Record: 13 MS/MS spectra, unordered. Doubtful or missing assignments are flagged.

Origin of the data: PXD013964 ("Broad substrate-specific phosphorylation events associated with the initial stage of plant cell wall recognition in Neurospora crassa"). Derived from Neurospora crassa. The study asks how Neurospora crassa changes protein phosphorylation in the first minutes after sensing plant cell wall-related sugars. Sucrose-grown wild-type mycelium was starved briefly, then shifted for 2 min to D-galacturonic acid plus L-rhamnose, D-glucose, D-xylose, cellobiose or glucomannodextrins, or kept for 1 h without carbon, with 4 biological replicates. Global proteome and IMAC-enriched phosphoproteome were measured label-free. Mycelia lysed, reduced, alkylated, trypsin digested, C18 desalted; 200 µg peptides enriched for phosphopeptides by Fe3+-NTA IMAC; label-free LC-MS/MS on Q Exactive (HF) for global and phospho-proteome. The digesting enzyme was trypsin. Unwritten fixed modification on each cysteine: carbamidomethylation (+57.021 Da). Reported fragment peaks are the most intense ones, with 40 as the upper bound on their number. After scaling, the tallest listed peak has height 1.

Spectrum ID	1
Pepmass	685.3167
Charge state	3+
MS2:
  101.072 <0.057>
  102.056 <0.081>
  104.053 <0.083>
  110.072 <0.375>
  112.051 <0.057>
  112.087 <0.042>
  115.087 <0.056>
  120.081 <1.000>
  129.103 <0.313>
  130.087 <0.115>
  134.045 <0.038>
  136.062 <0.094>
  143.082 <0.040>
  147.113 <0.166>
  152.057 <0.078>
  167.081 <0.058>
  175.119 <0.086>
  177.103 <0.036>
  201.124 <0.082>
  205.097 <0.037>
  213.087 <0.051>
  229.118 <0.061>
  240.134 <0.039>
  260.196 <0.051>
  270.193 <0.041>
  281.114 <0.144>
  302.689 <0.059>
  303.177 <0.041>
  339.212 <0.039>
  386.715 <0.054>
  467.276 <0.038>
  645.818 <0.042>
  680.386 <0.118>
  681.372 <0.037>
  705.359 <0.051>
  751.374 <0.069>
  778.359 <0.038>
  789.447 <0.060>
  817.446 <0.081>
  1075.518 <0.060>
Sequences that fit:
- RLS(+79.97)QVNHPDFNM(+15.99)AGMLK, probability 0.75
- RLS(+79.97)QVNHPDFNMAGM(+15.99)LK, probability 0.20
These differ only in where the modification sits.
Annotated peaks for the leading candidate:
- 147.113: y1
- 260.196: y2
- 270.193: b2
- 778.359: b6
- 129.103: y1-H2O
- 130.087: y1-NH3
- 1075.518: y10-CH4SO
- 339.212: b3-H3PO4
- 467.276: b4-H3PO4
- 680.386: b6-H3PO4
- 817.446: b7-H3PO4
- 645.818: b11-H3PO4++
- 213.087: int PD
- 101.072: immonium Q
- 104.053: immonium M
- 110.072: immonium H
- 112.087: immonium R-NH3
- 120.081: immonium F

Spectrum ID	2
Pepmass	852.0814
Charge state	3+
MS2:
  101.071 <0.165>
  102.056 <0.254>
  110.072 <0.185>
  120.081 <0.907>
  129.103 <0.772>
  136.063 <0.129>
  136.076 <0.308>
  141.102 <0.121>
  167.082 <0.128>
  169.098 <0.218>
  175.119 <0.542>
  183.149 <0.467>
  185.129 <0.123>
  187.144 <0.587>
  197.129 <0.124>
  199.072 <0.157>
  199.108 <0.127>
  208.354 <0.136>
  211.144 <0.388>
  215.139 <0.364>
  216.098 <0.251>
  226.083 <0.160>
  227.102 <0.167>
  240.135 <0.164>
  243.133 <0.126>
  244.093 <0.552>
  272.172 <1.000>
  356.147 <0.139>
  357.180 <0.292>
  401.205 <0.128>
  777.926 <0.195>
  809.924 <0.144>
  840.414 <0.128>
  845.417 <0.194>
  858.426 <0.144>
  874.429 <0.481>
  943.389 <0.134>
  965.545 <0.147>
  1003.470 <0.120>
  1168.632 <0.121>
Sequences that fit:
- TLADLTDGALESTPLLS(+79.97)TSNTTPR, probability 0.35
- TLADLTDGALESTPLLSTSNTT(+79.97)PR, probability 0.20
- TLADLTDGALESTPLLSTS(+79.97)NTTPR, probability 0.15
- TLADLTDGALESTPLLST(+79.97)SNTTPR, probability 0.10
- anything else, probability 0.20
These differ only in where the modification sits.
Annotated peaks for the leading candidate:
- 175.119: y1
- 272.172: y2
- 943.389: y8
- 215.139: b2
- 401.205: b4
- 858.426: b9
- 845.417: y8-H3PO4
- 1168.632: y11-H3PO4
- 197.129: b2-H2O
- 840.414: b9-H2O
- 187.144: a2
- 244.093: int DGA
- 357.180: int DGAL
- 102.056: immonium E

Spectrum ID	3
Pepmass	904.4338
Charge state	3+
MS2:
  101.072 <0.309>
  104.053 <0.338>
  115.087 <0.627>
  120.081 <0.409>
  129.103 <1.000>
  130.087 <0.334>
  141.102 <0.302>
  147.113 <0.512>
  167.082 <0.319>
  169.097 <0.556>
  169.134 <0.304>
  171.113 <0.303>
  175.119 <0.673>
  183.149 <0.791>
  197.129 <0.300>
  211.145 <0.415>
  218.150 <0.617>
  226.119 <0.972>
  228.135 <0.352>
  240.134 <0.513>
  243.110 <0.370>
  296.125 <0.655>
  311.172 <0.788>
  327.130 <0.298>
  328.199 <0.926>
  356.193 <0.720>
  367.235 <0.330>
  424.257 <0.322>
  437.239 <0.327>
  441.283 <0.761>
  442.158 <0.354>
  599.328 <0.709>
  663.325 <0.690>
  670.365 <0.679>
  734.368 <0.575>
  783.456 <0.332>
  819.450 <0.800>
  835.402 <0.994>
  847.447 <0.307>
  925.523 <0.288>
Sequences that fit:
- ILQHQAQPQPLPESADS(+79.97)PLS(+79.97)PVAK, probability 0.50
- ILQHQAQPQPLPES(+79.97)ADS(+79.97)PLSPVAK, probability 0.05
- anything else, probability 0.45
These differ only in where the modification sits.
Annotated peaks for the leading candidate:
- 147.113: y1
- 218.150: y2
- 819.450: b7
- 129.103: y1-H2O
- 130.087: y1-NH3
- 101.072: immonium Q

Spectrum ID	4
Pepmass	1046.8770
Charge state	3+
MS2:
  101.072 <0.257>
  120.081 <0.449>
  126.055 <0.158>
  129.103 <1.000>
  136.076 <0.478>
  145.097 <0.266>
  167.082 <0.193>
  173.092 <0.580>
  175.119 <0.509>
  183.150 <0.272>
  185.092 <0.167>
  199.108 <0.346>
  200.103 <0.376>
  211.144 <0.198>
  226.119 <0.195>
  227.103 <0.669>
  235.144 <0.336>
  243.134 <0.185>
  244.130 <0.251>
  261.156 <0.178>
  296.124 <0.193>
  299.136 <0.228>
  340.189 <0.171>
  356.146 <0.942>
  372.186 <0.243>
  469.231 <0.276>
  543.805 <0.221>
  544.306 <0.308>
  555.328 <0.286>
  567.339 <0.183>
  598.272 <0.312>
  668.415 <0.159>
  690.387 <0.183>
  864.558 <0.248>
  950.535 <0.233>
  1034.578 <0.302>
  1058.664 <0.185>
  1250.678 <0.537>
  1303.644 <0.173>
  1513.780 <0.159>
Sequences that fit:
- VYPEEIELPAS(+79.97)PEIIKPQDIELPVSPR, probability 0.60
- anything else, probability 0.40
Annotated peaks:
- 175.119: y1
- 555.328: y5
- 668.415: y6
- 1250.678: y11
- 950.535: y17-H3PO4++
- 1034.578: y19-H3PO4++
- 235.144: a2
- 340.189: int ELP
- 356.146: int PEE
- 469.231: int PEEI
- 598.272: int PEEIE
- 101.072: immonium Q
- 136.076: immonium Y

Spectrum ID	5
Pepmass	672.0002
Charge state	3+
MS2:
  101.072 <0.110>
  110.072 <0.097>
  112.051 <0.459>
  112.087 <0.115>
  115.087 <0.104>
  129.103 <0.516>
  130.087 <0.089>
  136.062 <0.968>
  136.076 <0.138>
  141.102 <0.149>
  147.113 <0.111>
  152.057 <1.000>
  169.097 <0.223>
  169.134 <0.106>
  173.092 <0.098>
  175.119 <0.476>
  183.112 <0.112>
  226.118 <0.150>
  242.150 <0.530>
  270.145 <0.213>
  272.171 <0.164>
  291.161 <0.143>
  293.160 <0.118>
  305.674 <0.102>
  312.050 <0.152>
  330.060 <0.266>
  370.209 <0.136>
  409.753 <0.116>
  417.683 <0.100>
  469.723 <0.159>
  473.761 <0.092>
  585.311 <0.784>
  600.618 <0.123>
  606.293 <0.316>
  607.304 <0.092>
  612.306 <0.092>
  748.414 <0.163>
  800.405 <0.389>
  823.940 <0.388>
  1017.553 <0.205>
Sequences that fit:
- S(+79.97)SLPSRPPAAAVSQPQGQR, probability 0.45
- SS(+79.97)LPSRPPAAAVSQPQGQR, probability 0.45
These differ only in where the modification sits.
Annotated peaks for the leading candidate:
- 175.119: y1
- 585.311: y5
- 293.160: y5++
- 800.405: y7
- 823.940: y16++
- 270.145: b3-H3PO4
- 473.761: b10-H3PO4++
- 1017.553: b11-H3PO4
- 242.150: int AAV
- 101.072: immonium Q
- 112.087: immonium R-NH3

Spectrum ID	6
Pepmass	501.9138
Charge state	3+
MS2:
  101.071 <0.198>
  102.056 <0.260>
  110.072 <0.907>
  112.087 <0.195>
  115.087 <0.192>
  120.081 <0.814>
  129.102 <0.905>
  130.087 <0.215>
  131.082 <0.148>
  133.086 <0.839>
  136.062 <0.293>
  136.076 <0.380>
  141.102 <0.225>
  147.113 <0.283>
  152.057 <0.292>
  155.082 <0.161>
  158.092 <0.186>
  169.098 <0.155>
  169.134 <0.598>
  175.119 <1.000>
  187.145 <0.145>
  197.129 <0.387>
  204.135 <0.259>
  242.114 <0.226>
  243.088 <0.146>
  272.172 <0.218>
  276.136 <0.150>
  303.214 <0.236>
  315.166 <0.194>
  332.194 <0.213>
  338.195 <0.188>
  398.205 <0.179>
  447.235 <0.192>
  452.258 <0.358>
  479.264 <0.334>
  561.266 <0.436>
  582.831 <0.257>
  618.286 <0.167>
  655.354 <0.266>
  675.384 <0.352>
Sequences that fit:
- S(+79.97)ATVGYVAPVFQGK, probability 0.60
- SAT(+79.97)VGYVAPVFQGK, probability 0.35
These differ only in where the modification sits.
Annotated peaks for the leading candidate:
- 147.113: y1
- 204.135: y2
- 332.194: y3
- 479.264: y4
- 675.384: y6
- 338.195: y6++
- 582.831: y11++
- 129.102: y1-H2O
- 130.087: y1-NH3
- 315.166: y3-NH3
- 242.114: b3-H3PO4
- 398.205: b5-H3PO4
- 561.266: b6-H3PO4
- 101.071: immonium Q
- 120.081: immonium F
- 136.076: immonium Y

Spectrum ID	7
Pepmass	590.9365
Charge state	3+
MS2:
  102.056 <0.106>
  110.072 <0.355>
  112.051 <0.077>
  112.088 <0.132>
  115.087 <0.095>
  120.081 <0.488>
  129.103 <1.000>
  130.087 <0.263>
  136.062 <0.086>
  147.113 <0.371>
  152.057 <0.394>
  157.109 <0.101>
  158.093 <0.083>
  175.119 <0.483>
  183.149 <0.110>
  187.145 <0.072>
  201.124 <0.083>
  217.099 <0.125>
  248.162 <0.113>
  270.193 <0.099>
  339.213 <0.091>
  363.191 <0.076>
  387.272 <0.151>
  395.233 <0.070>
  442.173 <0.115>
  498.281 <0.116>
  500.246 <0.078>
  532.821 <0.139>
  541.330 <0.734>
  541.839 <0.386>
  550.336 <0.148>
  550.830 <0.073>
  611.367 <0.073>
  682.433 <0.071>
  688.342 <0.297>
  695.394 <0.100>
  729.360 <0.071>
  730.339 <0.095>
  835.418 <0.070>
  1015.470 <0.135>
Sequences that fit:
- LSFNT(+79.97)IGDLTEHSEK, probability 0.75
- LS(+79.97)FNTIGDLTEHSEK, probability 0.15
These differ only in where the modification sits.
Annotated peaks for the leading candidate:
- 147.113: y1
- 363.191: y3
- 500.246: y4
- 730.339: y6
- 1015.470: y9
- 201.124: b2
- 129.103: y1-H2O
- 130.087: y1-NH3
- 102.056: immonium E
- 110.072: immonium H
- 120.081: immonium F

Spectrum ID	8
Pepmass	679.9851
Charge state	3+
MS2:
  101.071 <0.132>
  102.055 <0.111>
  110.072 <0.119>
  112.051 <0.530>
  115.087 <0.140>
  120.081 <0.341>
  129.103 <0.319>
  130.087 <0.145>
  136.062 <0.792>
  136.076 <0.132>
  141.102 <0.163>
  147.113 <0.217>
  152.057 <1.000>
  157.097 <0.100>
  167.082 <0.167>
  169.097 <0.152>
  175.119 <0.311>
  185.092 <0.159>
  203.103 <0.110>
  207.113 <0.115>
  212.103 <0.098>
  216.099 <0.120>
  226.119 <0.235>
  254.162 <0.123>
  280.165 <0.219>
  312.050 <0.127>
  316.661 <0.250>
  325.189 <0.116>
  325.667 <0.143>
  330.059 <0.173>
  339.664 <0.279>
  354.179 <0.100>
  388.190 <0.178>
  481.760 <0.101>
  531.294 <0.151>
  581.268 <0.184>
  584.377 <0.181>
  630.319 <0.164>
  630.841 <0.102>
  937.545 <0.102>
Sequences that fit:
- RPISM(+15.99)ESVVGPNGS(+79.97)PASTR, probability 0.35
- RPISM(+15.99)ES(+79.97)VVGPNGSPASTR, probability 0.15
- RPIS(+79.97)M(+15.99)ESVVGPNGSPASTR, probability 0.05
- anything else, probability 0.45
These differ only in where the modification sits.
Annotated peaks for the leading candidate:
- 175.119: y1
- 531.294: y5
- 254.162: b2
- 102.055: immonium E

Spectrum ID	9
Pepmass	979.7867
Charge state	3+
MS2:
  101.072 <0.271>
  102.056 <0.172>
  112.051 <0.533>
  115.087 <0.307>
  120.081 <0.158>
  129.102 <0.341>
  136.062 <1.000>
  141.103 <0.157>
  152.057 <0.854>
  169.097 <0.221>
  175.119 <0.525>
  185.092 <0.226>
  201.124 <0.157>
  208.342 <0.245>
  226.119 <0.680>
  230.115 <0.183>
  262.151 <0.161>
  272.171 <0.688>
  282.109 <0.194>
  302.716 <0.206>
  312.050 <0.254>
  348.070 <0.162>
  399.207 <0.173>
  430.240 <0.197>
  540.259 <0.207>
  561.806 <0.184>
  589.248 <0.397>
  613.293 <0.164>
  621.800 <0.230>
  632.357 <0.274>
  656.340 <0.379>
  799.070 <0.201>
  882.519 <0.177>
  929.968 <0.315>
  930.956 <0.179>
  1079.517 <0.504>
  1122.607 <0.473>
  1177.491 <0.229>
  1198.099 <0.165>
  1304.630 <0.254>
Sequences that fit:
- QRAPTITIDTTAVS(+79.97)PQPQES(+79.97)PESAPR, probability 0.45
- anything else, probability 0.55
Annotated peaks:
- 175.119: y1
- 272.171: y2
- 430.240: y4
- 656.340: y6
- 1177.491: y10
- 589.248: y10++
- 1079.517: y10-H3PO4
- 540.259: y10-H3PO4++
- 1304.630: y12-H3PO4
- 101.072: a1
- 102.056: immonium E

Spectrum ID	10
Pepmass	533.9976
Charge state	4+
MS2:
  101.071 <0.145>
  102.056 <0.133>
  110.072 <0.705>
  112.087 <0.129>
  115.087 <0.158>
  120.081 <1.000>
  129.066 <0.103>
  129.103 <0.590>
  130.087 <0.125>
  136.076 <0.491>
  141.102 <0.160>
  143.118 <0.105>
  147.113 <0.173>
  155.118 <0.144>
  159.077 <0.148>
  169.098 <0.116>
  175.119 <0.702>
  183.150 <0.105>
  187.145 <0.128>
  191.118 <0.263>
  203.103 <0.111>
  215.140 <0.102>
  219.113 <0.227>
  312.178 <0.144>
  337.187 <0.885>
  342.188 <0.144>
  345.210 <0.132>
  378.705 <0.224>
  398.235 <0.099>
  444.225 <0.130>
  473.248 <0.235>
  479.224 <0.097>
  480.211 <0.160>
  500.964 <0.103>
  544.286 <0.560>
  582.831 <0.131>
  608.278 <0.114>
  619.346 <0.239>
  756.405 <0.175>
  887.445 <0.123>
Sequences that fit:
- HRSKS(+79.97)PS(+79.97)LLM(+15.99)YLAGGRPS, probability 0.25
- HRS(+79.97)KS(+79.97)PSLLM(+15.99)YLAGGRPS, probability 0.20
- HRSKS(+79.97)PSLLM(+15.99)Y(+79.97)LAGGRPS, probability 0.05
- HRS(+79.97)KSPS(+79.97)LLM(+15.99)YLAGGRPS, probability 0.05
- anything else, probability 0.45
These differ only in where the modification sits.
Annotated peaks for the leading candidate:
- 203.103: y2
- 473.248: y5
- 544.286: y6
- 608.278: b10-H3PO4++
- 342.188: int AGGR
- 110.072: immonium H
- 112.087: immonium R-NH3
- 136.076: immonium Y

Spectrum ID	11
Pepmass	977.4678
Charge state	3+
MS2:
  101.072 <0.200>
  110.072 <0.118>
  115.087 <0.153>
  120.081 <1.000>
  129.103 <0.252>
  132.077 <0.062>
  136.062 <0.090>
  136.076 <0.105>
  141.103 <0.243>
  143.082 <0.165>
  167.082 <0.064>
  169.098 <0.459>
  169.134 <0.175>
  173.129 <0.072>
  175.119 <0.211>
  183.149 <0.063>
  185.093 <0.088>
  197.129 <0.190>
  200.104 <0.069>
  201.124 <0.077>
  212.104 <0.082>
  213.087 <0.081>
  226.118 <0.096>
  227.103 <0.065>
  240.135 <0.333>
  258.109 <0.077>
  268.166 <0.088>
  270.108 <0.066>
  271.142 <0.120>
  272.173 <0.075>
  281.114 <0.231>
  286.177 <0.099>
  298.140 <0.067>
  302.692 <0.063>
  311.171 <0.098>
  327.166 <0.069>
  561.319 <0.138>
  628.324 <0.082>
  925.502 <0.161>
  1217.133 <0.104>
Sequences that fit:
- AAQEPS(+79.97)YQRPGSAAGGAAAAIGGHLPAFAR, probability 0.35
- AAQEPSYQRPGS(+79.97)AAGGAAAAIGGHLPAFAR, probability 0.25
- anything else, probability 0.40
These differ only in where the modification sits.
Annotated peaks for the leading candidate:
- 175.119: y1
- 561.319: y5
- 925.502: y9
- 143.082: b2
- 271.142: b3
- 1217.133: y26-H3PO4++
- 115.087: a2
- 200.104: int AAG
- 101.072: immonium Q
- 110.072: immonium H
- 120.081: immonium F
- 136.076: immonium Y

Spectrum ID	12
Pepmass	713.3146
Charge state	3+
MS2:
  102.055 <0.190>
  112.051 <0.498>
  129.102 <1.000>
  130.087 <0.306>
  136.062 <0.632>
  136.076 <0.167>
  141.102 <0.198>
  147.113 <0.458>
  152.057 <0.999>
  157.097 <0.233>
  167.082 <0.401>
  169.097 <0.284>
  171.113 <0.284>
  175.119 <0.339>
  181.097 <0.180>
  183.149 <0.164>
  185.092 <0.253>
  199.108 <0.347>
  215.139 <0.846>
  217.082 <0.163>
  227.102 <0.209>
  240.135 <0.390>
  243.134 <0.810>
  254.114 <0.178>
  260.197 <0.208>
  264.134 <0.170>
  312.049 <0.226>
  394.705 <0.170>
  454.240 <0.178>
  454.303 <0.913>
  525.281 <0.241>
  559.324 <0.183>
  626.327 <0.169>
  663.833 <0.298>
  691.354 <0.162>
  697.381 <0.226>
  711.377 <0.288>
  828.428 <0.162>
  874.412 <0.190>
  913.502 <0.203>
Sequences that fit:
- TPSRT(+79.97)PS(+79.97)PPTQMNEPPIK, probability 0.50
- TPS(+79.97)RTPS(+79.97)PPTQMNEPPIK, probability 0.20
- T(+79.97)PSRTPS(+79.97)PPTQMNEPPIK, probability 0.15
- anything else, probability 0.15
These differ only in where the modification sits.
Annotated peaks for the leading candidate:
- 147.113: y1
- 260.197: y2
- 454.303: y4
- 828.428: y7
- 626.327: y11++
- 199.108: b2
- 129.102: y1-H2O
- 130.087: y1-NH3
- 181.097: b2-H2O
- 525.281: b5-H3PO4
- 171.113: a2
- 102.055: immonium E

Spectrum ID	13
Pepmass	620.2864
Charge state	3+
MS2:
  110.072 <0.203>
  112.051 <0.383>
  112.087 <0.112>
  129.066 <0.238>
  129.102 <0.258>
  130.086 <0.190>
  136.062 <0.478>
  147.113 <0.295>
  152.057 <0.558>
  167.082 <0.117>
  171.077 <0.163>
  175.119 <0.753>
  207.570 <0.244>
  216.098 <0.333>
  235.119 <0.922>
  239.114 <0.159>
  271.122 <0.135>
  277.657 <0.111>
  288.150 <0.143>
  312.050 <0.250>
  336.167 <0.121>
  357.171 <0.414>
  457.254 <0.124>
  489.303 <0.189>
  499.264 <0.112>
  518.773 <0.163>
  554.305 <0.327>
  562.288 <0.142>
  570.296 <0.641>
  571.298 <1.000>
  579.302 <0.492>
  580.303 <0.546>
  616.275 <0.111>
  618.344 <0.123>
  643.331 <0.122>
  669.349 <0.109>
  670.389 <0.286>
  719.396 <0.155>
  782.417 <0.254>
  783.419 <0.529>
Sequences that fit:
- TAS(+79.97)PYNPPPSAAAPPANR, probability 0.35
- T(+79.97)ASPYNPPPSAAAPPANR, probability 0.15
- TASPYNPPPS(+79.97)AAAPPANR, probability 0.10
- anything else, probability 0.40
These differ only in where the modification sits.
Annotated peaks for the leading candidate:
- 175.119: y1
- 457.254: y4
- 554.305: y5
- 277.657: y5++
- 616.275: b6-H3PO4
- 112.087: immonium R-NH3